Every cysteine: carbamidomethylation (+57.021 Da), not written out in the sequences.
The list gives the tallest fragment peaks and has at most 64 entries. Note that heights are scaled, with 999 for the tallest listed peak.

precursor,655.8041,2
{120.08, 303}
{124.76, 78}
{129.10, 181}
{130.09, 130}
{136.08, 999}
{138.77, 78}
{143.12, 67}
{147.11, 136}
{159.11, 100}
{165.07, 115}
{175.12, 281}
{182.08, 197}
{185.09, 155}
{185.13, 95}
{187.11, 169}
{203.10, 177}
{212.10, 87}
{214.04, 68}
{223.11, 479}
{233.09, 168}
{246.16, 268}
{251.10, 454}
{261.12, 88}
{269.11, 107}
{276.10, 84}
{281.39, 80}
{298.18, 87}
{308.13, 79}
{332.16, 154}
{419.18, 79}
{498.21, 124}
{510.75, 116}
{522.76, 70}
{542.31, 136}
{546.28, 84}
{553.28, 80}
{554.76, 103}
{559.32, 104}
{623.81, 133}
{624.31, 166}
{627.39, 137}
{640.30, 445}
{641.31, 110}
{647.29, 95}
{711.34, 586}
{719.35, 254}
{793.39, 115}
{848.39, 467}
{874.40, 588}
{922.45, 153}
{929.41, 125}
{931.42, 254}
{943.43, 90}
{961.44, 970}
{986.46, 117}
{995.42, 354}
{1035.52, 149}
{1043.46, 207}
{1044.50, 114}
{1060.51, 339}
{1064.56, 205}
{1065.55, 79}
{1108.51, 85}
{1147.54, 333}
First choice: YSVSYASTYNR
How sure: 0.99
Modifications: none
Molecular formula: C58H83N15O20
Theoretical neutral mass: 1309.5939 Da
Mass error: -0.2 ppm
Intensity explained: 49%
Species: Caenorhabditis elegans
Fragment matches:
136.08,imm(Y)
159.11,int. SV-CO
175.12,y1
187.11,int. SV
223.11,a2
233.09,b2-H2O
251.10,b2
332.16,b3-H2O
553.28,y4
640.30,y5
647.29,parent-NH3^2
711.34,y6
874.40,y7
943.43,y8-H2O
961.44,y8
1060.51,y9
1147.54,y10

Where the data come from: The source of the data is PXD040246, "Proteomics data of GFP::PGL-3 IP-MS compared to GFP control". Sample from Caenorhabditis elegans. The sample: material: embryos; treatment: heat stress (26 °C); extract: GFP-Trap immunoprecipitation. The protein sample was treated with trypsin for digestion. MS/MS on Orbitrap Exploris 480, fragmentation by HCD.